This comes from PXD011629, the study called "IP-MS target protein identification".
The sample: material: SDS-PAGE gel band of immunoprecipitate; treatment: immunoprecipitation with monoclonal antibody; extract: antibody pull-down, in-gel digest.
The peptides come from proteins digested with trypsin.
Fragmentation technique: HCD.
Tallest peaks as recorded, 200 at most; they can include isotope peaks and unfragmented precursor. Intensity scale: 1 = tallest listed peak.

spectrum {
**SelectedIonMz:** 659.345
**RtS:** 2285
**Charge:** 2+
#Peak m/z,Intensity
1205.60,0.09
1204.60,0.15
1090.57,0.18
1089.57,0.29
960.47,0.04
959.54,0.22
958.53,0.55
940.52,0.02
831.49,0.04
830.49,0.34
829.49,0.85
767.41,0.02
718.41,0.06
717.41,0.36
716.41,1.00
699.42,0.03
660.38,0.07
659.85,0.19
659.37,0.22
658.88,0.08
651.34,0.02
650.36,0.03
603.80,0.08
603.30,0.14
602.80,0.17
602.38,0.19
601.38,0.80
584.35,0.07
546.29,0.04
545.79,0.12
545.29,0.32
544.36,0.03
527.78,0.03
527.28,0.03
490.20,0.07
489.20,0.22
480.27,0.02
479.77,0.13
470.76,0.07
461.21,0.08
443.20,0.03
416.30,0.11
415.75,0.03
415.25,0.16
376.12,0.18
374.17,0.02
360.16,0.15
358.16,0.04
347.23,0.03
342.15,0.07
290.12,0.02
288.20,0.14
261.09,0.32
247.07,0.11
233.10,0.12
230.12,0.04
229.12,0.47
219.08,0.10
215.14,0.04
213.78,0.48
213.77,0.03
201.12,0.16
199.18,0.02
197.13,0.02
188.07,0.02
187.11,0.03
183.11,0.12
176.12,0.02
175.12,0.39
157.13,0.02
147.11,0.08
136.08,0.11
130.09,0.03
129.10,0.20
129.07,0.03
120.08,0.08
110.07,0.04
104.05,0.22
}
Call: LDMEIDGQKLR (confidence 99%)
Modified residues: none; Formula: C55H96N16O19S; Monoisotopic mass: 1316.6758 Da; Explained intensity: 81%; Cleavages seen: 10 of 10; Residues whose order the peaks leave open: none
Marked peaks: 104.05 imm. M, 175.12 y1, 176.12 y1 13C, 201.12 a2, 219.08 int(DM-CO), 229.12 b2, 230.12 b2 13C, 233.10 int(ME-CO), 247.07 int(DM), 261.09 int(ME), 288.20 y2, 342.15 b3-H2O, 358.16 int(EID), 360.16 b3, 374.17 int(MEI), 376.12 int(DME), 415.25 y7^2+, 415.75 y7^2+ 13C, 416.30 y3, 461.21 a4, 470.76 y8-H2O^2+, 479.77 y8^2+, 480.27 y8^2+ 13C, 489.20 b4, 490.20 b4 13C, 544.36 y4, 545.29 y9^2+, 545.79 y9^2+ 13C, 546.29 y9^2+ 13C2, 584.35 y5-NH3, 601.38 y5, 602.38 y5 13C, 602.80 y10^2+, 603.30 y10^2+ 13C, 603.80 y10^2+ 13C2, 716.41 y6, 717.41 y6 13C, 718.41 y6 13C2, 829.49 y7, 830.49 y7 13C, 831.49 y7 13C2, 940.52 y8-H2O, 958.53 y8, 959.54 y8 13C, 1089.57 y9, 1090.57 y9 13C, 1204.60 y10, 1205.60 y10 13C